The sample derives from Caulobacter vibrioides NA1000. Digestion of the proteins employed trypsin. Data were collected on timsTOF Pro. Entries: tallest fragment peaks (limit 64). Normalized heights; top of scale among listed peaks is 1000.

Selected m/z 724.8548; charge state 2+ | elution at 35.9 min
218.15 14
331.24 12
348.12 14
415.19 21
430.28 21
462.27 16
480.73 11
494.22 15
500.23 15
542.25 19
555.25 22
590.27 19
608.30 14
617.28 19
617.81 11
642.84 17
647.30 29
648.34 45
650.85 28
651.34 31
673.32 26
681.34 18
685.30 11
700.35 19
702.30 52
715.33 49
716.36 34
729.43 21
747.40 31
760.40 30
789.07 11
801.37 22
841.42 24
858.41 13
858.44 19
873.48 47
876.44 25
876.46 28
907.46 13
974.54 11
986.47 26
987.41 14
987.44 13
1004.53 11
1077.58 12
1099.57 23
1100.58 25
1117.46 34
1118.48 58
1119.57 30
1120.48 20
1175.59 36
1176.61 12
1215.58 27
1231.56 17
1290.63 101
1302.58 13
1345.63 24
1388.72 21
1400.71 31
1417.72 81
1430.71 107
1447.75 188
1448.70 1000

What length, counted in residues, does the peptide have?
A total of 14 residues.

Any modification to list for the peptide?
Nope.

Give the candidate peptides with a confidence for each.
* SANGDKEVGEMIAK [0.99]

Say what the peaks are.
1448.70: parent, 1290.63: y12, 1118.48: b11, 702.30: b7, 648.34: y6, 747.40: y7, 1119.57: y10, 876.44: y8, 555.25: b6-H2O, 801.37: b8, 858.44: y8-H2O, 681.34: y13++, 1231.56: b12, 462.27: y4, 494.22: b10++, 218.15: y2, 858.41: b9, 1302.58: b13, 987.44: b10, 1176.61: y11, 331.24: y3, 1004.53: y9

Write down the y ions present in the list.
y2, y3, y4, y6, y7, y8, y9, y10, y11, y12 and y13.

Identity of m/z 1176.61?
The signal at m/z 1176.61 is annotated y11: the last 11 residues (GDKEVGEMIAK), charge 1+.

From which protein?
Chaperonin GroEL (groEL, B8H163), residues 151 to 164.

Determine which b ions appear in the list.
b7, b8, b9, b10, b11, b12 and b13.